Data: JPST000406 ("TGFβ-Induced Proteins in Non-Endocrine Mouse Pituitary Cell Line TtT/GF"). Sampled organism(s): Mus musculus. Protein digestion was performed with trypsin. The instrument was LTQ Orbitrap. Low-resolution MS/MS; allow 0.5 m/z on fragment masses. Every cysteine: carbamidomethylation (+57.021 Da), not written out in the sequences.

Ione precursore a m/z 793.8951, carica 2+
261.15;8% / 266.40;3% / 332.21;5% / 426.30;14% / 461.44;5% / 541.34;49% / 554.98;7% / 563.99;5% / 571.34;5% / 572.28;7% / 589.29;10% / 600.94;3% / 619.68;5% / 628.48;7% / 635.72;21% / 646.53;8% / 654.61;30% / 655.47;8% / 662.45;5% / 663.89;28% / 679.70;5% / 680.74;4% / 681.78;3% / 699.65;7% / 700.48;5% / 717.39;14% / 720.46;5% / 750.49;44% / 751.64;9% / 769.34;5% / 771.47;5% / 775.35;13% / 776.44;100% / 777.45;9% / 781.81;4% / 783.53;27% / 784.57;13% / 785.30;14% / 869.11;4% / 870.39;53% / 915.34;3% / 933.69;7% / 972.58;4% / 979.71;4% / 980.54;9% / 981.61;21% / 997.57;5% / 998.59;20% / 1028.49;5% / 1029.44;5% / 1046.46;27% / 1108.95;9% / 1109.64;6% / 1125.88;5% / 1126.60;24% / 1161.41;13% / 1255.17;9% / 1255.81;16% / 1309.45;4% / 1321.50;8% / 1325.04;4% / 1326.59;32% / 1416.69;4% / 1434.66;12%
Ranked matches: {"FLAEQQSEIDCLK(+6)": 0.99}
Mods: a heavy SILAC label on K13 | Formula: C62[13C]6H109N17O24S | Precursor mass error: +0.2 ppm | Intensity explained: 72% | Bonds covered: 12 of 12 | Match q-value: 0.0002 | Protein's organism: Mus musculus | Observed mass: 1585.776 Da
Peak annotations:
261.15;8% b(2) / 266.40;3% y(2) / 332.21;5% b(3) / 426.30;14% y(3) / 461.44;5% b(4) / 541.34;49% y(4) / 554.98;7% none / 563.99;5% y(9)++ / 571.34;5% b(5)-H2O / 572.28;7% b(5)-NH3 / 589.29;10% b(5) / 600.94;3% none / 619.68;5% none / 628.48;7% y(10)++ / 635.72;21% none / 646.53;8% none / 654.61;30% y(5) / 655.47;8% y(5) 13C / 662.45;5% none / 663.89;28% y(11)++ / 679.70;5% none / 680.74;4% none / 681.78;3% none / 699.65;7% none / 700.48;5% none / 717.39;14% b(6) / 720.46;5% y(12)++ / 750.49;44% none / 751.64;9% none / 769.34;5% none / 771.47;5% none / 775.35;13% none / 776.44;100% a(7) / 777.45;9% none / 781.81;4% none / 783.53;27% y(6) / 784.57;13% y(6) 13C / 785.30;14% none / 869.11;4% none / 870.39;53% y(7) / 915.34;3% b(8)-H2O / 933.69;7% none / 972.58;4% none / 979.71;4% none / 980.54;9% y(8)-H2O / 981.61;21% y(8)-NH3 / 997.57;5% none / 998.59;20% y(8) / 1028.49;5% b(9)-H2O / 1029.44;5% b(9)-NH3 / 1046.46;27% b(9) / 1108.95;9% none / 1109.64;6% y(9)-NH3 / 1125.88;5% none / 1126.60;24% y(9) / 1161.41;13% b(10) / 1255.17;9% none / 1255.81;16% y(10) / 1309.45;4% none / 1321.50;8% b(11) / 1325.04;4% none / 1326.59;32% y(11) / 1416.69;4% b(12)-H2O / 1434.66;12% b(12)